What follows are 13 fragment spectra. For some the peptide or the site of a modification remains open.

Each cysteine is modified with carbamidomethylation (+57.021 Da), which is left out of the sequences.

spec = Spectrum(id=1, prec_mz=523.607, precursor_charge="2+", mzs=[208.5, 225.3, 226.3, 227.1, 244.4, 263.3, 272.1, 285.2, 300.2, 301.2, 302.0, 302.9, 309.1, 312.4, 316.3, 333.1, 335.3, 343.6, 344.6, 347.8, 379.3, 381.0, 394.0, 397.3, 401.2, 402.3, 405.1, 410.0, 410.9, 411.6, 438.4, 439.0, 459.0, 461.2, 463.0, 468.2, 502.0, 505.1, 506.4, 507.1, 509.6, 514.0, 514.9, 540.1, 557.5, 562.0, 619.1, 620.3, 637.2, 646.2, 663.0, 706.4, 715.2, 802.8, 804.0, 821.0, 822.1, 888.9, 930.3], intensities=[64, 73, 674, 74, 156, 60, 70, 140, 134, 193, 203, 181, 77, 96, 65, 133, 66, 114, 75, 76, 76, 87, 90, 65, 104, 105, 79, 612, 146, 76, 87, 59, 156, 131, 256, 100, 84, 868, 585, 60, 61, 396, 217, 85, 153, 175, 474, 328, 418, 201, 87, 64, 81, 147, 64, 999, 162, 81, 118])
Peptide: none found

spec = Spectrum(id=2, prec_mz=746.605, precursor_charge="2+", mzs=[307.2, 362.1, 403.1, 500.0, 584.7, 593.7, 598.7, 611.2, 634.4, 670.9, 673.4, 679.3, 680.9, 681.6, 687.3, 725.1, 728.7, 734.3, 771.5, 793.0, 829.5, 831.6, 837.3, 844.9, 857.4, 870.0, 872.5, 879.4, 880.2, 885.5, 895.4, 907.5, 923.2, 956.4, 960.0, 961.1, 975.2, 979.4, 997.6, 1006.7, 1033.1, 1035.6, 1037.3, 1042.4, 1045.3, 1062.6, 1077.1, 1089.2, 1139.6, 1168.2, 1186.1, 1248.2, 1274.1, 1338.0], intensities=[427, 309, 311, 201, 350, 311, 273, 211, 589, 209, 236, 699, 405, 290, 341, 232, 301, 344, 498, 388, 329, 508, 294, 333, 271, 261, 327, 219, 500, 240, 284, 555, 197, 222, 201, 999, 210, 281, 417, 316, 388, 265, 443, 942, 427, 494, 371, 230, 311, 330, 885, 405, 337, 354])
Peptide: unassigned

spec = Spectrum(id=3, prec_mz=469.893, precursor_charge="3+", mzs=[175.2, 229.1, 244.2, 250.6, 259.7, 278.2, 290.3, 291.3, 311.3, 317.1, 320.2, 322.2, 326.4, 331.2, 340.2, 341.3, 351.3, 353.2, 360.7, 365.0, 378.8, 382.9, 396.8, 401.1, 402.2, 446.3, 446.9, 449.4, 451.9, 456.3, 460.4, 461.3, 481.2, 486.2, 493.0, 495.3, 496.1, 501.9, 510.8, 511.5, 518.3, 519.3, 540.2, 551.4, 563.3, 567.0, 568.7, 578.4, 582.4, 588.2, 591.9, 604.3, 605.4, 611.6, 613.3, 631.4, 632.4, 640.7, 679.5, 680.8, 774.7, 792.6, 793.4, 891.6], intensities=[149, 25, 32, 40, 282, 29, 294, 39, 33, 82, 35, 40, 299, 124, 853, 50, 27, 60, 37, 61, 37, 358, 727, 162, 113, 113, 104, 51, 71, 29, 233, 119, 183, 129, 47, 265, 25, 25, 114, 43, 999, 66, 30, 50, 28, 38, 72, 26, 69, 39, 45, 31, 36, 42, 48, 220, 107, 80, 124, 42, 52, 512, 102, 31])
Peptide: no reliable match

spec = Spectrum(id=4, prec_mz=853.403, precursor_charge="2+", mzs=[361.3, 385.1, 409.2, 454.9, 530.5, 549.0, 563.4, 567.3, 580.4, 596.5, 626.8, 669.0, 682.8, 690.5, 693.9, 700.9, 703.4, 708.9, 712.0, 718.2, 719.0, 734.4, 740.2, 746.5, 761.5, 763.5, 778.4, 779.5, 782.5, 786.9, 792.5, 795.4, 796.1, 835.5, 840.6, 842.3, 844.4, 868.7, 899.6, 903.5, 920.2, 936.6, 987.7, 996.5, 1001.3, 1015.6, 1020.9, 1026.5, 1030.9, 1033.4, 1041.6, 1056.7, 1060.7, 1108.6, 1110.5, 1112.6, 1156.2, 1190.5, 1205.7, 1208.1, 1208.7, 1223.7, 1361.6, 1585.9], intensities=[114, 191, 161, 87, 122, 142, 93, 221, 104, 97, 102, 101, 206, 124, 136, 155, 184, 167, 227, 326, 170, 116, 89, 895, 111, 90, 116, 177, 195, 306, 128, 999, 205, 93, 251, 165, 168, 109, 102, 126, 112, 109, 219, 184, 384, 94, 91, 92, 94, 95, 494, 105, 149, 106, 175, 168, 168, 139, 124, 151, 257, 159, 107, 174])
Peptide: no peptide assigned

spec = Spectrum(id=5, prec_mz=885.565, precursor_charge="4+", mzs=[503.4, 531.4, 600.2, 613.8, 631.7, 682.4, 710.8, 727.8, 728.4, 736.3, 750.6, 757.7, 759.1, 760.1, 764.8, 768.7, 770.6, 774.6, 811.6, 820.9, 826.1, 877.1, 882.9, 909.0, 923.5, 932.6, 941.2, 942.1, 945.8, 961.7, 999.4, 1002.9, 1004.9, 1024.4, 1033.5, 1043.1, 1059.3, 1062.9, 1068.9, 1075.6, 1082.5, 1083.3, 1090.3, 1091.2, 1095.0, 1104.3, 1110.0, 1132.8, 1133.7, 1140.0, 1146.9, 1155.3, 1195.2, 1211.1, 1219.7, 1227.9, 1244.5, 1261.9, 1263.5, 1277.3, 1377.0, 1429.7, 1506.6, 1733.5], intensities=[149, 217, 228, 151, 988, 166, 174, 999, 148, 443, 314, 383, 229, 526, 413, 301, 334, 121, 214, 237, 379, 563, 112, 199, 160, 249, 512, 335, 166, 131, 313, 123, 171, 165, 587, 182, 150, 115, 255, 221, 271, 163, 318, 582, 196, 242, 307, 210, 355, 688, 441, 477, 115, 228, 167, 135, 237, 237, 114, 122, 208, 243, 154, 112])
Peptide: no confident match

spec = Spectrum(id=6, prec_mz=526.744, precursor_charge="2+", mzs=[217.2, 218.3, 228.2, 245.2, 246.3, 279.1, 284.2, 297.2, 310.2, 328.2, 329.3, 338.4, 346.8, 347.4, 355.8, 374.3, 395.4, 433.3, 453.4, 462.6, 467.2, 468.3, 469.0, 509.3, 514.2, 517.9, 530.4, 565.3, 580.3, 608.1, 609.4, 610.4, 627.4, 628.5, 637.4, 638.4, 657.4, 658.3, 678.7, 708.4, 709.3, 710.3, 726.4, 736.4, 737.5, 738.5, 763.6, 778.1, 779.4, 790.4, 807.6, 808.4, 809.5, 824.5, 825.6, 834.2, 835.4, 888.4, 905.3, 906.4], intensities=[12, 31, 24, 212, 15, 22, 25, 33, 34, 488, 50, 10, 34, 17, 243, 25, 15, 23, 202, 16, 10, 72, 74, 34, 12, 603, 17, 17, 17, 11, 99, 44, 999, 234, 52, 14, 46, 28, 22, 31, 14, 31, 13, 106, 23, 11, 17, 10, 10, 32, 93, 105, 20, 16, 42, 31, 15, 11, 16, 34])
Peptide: unidentified

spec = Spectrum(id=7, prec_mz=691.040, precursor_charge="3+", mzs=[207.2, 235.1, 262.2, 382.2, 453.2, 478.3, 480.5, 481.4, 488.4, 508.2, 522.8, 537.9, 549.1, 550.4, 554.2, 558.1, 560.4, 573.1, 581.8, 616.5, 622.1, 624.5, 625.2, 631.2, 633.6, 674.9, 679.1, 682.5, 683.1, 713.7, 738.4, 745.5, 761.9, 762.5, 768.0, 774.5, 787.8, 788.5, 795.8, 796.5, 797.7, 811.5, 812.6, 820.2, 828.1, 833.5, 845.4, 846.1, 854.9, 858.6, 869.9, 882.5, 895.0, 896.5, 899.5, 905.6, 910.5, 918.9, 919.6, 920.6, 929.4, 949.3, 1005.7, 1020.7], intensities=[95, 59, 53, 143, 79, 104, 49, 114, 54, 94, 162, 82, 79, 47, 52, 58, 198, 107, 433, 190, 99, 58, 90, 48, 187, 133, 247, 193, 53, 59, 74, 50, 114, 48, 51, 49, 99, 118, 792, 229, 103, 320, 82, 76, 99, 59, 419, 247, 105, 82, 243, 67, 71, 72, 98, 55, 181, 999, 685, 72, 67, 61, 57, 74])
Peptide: unknown

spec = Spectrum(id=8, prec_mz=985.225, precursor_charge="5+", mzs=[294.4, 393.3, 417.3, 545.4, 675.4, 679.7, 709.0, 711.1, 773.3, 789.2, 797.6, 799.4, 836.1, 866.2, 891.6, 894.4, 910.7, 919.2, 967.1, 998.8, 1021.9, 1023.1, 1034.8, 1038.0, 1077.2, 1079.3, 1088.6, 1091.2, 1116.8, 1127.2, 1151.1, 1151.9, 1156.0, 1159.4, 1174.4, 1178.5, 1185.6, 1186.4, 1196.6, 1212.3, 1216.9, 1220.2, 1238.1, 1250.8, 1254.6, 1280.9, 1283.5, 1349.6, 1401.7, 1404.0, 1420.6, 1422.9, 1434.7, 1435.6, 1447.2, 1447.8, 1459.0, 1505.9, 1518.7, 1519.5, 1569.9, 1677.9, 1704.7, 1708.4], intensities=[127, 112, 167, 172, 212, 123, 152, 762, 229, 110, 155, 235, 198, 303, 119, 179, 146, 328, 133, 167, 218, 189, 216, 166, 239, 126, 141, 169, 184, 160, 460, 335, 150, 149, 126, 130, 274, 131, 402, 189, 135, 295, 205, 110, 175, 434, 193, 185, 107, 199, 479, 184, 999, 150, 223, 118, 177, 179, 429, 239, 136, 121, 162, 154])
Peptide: not identified

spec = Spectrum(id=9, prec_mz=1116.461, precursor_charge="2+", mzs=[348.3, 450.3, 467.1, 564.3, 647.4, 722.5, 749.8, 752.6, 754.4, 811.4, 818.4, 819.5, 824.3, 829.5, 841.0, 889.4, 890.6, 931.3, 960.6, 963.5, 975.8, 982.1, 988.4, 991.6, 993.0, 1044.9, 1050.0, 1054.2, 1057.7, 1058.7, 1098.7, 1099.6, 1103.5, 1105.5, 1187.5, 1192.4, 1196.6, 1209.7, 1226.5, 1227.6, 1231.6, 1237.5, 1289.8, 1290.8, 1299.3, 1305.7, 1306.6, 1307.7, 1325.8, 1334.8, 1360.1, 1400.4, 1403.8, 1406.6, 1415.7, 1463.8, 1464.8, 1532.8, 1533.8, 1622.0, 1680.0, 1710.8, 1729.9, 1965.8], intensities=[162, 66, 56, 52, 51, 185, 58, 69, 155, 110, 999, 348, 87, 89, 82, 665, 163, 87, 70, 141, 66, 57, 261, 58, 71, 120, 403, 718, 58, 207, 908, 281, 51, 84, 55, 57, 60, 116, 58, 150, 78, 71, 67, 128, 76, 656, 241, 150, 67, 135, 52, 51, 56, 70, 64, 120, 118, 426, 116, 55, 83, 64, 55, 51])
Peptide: unassigned

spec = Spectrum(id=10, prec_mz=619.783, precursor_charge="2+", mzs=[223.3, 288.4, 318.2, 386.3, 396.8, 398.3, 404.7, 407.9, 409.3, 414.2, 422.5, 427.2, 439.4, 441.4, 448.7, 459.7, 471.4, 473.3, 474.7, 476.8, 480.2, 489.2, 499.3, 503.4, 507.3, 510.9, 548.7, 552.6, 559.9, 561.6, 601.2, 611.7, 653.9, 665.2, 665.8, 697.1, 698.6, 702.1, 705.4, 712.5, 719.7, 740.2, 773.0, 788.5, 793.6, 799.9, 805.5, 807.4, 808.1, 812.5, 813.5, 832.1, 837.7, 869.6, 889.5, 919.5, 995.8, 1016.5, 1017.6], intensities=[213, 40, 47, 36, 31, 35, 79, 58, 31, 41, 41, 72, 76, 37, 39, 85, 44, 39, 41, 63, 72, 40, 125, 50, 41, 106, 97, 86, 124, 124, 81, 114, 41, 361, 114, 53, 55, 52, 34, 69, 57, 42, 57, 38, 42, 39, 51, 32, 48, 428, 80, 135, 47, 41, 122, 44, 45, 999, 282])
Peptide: not identified

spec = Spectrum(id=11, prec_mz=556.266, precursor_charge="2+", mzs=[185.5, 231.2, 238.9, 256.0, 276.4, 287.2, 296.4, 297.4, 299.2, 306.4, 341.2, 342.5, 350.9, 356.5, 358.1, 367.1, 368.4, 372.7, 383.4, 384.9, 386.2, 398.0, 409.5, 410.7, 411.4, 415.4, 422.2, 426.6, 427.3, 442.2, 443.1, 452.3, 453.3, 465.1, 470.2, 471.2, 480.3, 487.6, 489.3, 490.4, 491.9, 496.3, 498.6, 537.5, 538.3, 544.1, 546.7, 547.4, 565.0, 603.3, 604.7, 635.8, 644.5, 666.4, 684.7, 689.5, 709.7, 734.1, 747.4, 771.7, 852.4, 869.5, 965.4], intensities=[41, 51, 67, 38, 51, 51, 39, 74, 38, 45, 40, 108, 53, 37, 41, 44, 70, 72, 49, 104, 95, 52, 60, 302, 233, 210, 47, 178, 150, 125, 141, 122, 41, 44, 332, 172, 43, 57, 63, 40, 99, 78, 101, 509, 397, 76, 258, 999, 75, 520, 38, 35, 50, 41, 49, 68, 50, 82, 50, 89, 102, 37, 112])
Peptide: no peptide assigned

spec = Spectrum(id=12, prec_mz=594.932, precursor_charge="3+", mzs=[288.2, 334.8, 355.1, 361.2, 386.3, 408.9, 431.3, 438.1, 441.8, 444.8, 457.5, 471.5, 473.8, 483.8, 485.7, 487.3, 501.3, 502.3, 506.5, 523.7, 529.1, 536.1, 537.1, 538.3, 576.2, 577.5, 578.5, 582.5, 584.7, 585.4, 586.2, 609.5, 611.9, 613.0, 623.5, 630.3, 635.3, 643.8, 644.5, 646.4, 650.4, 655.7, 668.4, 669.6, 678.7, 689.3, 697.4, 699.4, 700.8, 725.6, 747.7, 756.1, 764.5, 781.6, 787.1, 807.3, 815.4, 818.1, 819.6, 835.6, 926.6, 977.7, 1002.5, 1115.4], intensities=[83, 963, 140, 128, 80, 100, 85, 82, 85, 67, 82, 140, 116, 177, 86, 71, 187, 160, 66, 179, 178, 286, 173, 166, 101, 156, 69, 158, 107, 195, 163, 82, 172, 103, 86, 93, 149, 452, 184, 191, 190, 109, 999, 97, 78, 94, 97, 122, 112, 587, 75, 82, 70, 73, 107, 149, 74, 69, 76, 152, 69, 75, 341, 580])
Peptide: M(+15.99)SQS(+79.97)GSLSGALPGGANPR, 30%; or M(+15.99)S(+79.97)QSGSLSGALPGGANPR, 25%; or M(+15.99)SQSGSLS(+79.97)GALPGGANPR, 20%; or M(+15.99)SQSGS(+79.97)LSGALPGGANPR, 10%
Positional isomers that this scan does not fully resolve.
Explained peaks (top candidate):
y7^2+: 334.8
y3: 386.3
y4 or b9-H2O^2+: 457.5
b6-H3PO4: 576.2
b13^2+: 635.3
b15-H3PO4^2+ or y7-H2O: 650.4
y7: 668.4
y7 isotope: 669.6
b7-H3PO4: 689.3
b15^2+: 699.4
y8-NH3: 764.5
y8: 781.6
b7: 787.1
b10: 1002.5
b11: 1115.4

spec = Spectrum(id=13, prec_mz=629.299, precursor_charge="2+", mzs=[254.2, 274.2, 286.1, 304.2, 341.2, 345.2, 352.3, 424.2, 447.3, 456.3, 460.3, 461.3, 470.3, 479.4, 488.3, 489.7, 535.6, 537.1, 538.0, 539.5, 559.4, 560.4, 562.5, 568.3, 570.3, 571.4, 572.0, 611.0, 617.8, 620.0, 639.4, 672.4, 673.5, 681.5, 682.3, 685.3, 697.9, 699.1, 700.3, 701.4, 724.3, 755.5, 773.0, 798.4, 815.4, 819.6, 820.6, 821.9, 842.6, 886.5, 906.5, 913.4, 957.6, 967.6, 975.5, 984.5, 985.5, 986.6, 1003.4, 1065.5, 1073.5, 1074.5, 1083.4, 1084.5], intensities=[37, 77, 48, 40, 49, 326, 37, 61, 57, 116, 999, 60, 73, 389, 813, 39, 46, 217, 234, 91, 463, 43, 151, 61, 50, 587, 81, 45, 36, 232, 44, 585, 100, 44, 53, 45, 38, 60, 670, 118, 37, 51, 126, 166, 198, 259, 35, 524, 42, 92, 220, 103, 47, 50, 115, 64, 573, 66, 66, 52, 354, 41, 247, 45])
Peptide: AIS(+79.97)SM(+15.99)LVDAVR, 98%
Explained peaks:
b3-H3PO4: 254.2
y2: 274.2
b4-H3PO4: 341.2
y3: 345.2
b3: 352.3
y4: 460.3
y4 isotope: 461.3
y9-H3PO4^2+ or b5-H3PO4: 488.3
y9^2+: 537.1
y5: 559.4
y5 isotope: 560.4
b5-H2O: 568.3
y6: 672.4
y6 isotope: 673.5
b7-H3PO4: 700.3
b7-H3PO4 isotope: 701.4
b7: 798.4
b8-H3PO4: 815.4
y7: 819.6
y7 isotope: 820.6
b9-H3PO4: 886.5
y8: 906.5
b8: 913.4
y9-H3PO4: 975.5
b9: 984.5
b10-H3PO4: 985.5
b10-H3PO4 isotope: 986.6
b10-H2O: 1065.5
y9: 1073.5
y9 isotope: 1074.5
b10: 1083.4
b10 isotope: 1084.5

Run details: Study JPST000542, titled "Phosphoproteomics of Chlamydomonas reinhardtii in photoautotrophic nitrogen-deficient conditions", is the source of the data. Conditions of this sample: organism: Chlamydomonas reinhardtii; material: cells; genotype: tar1-1 mutant; medium: photoautotrophic, nitrogen-deficient, air with 5% CO2. The digest was prepared with trypsin. Which instrument? LTQ Orbitrap. Fragment tolerance: 0.5 m/z.